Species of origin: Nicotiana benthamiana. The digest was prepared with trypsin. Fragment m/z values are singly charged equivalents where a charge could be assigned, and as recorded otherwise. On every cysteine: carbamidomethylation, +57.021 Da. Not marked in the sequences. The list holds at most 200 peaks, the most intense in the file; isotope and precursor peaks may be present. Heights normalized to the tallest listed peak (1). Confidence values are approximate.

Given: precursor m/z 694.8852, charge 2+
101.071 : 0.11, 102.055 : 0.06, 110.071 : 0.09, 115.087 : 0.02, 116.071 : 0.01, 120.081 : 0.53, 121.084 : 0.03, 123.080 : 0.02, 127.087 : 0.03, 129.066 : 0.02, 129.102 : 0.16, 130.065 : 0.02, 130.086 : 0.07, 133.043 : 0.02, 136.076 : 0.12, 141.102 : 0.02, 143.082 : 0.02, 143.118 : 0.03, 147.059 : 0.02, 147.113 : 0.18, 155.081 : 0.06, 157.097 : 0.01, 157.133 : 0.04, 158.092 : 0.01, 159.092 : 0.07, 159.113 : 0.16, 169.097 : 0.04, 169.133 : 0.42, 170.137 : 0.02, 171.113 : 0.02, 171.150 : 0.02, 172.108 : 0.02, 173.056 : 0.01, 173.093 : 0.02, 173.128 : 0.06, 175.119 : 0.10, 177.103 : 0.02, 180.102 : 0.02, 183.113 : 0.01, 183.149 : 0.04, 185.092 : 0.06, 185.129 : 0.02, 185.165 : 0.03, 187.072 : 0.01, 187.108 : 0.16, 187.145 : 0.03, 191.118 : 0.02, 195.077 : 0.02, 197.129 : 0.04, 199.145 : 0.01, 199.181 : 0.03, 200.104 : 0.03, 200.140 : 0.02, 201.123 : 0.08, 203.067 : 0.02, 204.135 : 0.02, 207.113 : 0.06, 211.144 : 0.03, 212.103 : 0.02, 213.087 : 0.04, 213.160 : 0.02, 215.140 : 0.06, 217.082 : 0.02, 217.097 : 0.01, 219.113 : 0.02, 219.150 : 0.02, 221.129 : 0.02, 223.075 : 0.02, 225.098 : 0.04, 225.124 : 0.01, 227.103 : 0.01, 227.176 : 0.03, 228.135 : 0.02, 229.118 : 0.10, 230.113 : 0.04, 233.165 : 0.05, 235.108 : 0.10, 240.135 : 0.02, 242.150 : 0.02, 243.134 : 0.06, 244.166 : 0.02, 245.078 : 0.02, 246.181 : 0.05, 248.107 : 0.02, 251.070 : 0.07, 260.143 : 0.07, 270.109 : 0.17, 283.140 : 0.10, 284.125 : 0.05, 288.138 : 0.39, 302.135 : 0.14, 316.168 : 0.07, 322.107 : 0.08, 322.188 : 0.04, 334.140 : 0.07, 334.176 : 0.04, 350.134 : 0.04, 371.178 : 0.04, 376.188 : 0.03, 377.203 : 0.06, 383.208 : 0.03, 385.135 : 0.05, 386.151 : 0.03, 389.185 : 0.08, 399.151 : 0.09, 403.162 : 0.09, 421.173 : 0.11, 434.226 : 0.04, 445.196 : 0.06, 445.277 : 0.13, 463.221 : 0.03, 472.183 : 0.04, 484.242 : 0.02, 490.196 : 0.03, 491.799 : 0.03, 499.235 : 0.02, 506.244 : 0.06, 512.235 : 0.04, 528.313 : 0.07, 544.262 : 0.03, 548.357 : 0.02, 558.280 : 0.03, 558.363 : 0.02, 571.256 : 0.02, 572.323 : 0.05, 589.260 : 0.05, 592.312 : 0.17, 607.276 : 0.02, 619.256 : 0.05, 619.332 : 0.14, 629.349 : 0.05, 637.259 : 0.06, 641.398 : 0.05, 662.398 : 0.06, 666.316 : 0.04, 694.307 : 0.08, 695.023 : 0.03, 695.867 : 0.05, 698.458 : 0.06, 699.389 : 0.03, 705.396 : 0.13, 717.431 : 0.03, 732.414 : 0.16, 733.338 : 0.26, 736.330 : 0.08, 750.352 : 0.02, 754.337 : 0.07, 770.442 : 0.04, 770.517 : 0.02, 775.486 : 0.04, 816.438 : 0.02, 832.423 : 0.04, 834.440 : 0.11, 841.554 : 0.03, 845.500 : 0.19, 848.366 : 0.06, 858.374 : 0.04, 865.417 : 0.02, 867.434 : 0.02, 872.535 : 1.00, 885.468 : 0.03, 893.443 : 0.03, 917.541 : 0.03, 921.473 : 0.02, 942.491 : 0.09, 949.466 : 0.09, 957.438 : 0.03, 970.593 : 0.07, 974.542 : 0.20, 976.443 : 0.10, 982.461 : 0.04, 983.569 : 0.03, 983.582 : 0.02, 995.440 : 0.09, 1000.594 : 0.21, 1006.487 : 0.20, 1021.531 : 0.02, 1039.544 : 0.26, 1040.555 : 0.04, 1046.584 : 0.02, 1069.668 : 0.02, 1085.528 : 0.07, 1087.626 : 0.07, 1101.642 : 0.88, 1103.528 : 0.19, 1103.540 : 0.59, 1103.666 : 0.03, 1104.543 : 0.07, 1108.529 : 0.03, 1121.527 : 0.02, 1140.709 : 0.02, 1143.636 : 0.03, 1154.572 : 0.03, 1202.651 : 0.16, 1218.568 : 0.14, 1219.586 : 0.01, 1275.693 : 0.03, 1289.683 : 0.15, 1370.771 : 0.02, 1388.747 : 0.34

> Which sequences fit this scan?
VSDLELLLETEK
Assignment confidence: 0.90
Runners-up: none

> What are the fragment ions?
| m/z | ion |
|---|---|
| 102.055 | Imm-E |
| 129.102 | y1-H2O |
| 130.086 | y1-NH3 |
| 147.113 | y1 |
| 159.113 | a2 |
| 169.097 | b2-H2O |
| 187.108 | b2 |
| 284.125 | b3-H2O |
| 302.135 | b3 |
| 377.203 | y3 |
| 506.244 | y4 |
| 544.262 | b5 |
| 619.332 | y5 |
| 732.414 | y6 |
| 845.500 | y7 |
| 974.542 | y8 |
| 1087.626 | y9 |
| 1202.651 | y10 |
| 1289.683 | y11 |
| 1388.747 | parent |

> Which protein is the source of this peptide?
LOW QUALITY PROTEIN: myosin heavy chain, cardiac muscle isoform (LOC104250097, A0A1U7YLK7, Nicotiana sylvestris), residues 633 to 644; number of other genes with the same peptide: 2.